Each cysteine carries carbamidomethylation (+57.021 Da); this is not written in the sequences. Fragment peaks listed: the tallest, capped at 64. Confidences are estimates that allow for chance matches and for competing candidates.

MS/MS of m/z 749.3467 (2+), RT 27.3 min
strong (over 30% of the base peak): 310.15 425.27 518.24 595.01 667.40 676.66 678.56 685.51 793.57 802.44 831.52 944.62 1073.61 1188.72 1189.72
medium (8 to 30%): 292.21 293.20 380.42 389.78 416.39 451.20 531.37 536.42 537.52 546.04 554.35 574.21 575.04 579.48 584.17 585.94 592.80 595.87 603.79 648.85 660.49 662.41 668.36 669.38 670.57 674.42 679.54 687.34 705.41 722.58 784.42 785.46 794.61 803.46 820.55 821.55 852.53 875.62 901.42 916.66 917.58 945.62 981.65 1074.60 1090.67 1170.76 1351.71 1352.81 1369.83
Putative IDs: {"ALEHKVDLEDYK plus a calcium ion in place of two protons (+37.947 Da), site not determined": 0.90}
Annotated peaks: 292.21 [y2-H2O] | 310.15 [y2] | 425.27 [y3] | 451.20 [b4] | 536.42 [y4-H2O] | 554.35 [y4] | 579.48 [b5] | 592.80 [y9++] | 595.01 [b10++] | 660.49 [b6-H2O] | 667.40 [y5] | 668.36 [y5 13C] | 676.66 [b11++] | 678.56 [b6] | 679.54 [b6 13C] | 820.55 [y6] | 831.52 [b7] | 901.42 [y7-H2O] | 944.62 [b8] | 945.62 [b8 13C] | 1073.61 [b9] | 1074.60 [b9 13C] | 1170.76 [b10-H2O] | 1188.72 [b10] | 1189.72 [b10 13C] | 1351.71 [b11]

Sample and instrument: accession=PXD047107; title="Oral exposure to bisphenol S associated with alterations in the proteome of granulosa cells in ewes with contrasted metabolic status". The biological source of the sample is Ovis aries. Sample conditions: strain: Ile-de-France; material: granulosa cells from preovulatory follicles; fraction: gel band 3. The protease used was trypsin. The instrument used was LTQ Orbitrap Velos. Fragment tolerance: 0.5 m/z.